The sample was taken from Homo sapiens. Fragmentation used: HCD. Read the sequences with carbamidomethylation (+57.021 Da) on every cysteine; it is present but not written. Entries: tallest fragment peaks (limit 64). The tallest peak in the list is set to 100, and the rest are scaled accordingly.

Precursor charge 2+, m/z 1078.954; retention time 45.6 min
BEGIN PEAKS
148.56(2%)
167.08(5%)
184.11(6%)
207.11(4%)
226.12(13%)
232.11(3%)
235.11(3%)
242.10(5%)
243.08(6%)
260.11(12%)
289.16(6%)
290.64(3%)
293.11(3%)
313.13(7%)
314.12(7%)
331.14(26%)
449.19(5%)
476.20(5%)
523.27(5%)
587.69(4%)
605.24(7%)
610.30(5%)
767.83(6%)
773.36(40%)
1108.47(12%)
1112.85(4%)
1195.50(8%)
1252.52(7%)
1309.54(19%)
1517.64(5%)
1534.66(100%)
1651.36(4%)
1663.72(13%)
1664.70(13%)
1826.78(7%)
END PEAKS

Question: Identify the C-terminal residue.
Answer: Arginine (R)

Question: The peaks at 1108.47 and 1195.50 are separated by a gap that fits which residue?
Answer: A residue mass of 87.03, that of serine (S), matches the observed gap of 87.03.

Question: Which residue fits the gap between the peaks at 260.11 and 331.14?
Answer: The distance between the peaks is 71.03, which fits the residue mass of alanine (A), 71.04.

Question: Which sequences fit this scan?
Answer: QMAYEPQGGSGYDYSYAGGR
Assignment confidence: 99%
Also possible: n/a

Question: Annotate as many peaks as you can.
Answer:
AY-CO internal 207.11
PQ internal 226.12
a2 232.11
AY internal 235.11
b2-H2O 242.10
b2-NH3 243.08
b2 260.11
y3 289.16
YE internal 293.11
b3-H2O 313.13
b3-NH3 314.12
b3 331.14
b4-H2O 476.20
y5 523.27
b5-H2O 605.24
y6 610.30
y15++ 767.83
y7 773.36
y10 1108.47
y11 1195.50
y12 1252.52
y13 1309.54
y15-NH3 1517.64
y15 1534.66
y16 1663.72
y17 1826.78

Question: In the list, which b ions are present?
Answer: b2 and b3.